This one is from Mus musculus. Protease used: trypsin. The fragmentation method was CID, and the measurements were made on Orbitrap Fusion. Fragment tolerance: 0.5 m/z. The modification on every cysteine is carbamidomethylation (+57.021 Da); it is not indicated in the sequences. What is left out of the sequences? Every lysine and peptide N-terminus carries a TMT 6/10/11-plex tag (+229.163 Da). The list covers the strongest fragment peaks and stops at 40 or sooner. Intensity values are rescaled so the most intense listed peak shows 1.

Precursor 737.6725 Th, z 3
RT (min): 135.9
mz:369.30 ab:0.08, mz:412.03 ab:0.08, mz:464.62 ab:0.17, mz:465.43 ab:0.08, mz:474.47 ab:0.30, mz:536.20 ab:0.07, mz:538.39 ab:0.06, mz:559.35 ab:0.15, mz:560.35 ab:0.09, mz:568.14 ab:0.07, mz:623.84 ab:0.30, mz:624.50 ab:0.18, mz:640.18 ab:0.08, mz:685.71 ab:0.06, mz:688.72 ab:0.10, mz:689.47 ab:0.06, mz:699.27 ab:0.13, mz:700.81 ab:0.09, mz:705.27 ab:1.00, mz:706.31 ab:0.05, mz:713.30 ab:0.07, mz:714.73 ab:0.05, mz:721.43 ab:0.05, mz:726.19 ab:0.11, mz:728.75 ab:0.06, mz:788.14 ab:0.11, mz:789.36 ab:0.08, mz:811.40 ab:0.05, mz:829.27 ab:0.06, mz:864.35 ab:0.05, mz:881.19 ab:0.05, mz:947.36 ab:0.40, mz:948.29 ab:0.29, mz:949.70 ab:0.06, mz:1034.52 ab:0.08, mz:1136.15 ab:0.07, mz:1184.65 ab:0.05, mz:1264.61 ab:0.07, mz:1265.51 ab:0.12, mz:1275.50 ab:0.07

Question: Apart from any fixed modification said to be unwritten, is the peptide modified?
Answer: Yes, this peptide carries phosphorylation on S14.

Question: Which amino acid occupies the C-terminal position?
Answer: The residue is arginine (R).

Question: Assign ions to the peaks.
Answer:
m/z 369.30: y3
m/z 474.47: y8^2
m/z 536.20: y4
m/z 559.35: b8-H2O^2
m/z 623.84: b9-H2O^2
m/z 705.27: precursor-H3PO4^3
m/z 713.30: y13-H3PO4^2
m/z 721.43: y6
m/z 947.36: y8
m/z 948.29: y8 M+1
m/z 1034.52: b7
m/z 1264.61: b9
m/z 1275.50: y11-NH3

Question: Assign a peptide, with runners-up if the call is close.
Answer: MSLQVMDTEPEGQS[Phospho]PPR [high]

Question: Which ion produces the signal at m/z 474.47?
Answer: What appears at m/z 474.47 is y8^2, namely the last 8 residues (PEGQSPPR), charge 2+.

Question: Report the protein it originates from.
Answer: Phospholipid phosphatase-related protein type 4 (Plppr4, Q7TME0), residues 461 to 477.

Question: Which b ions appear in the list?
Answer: b7 and b9.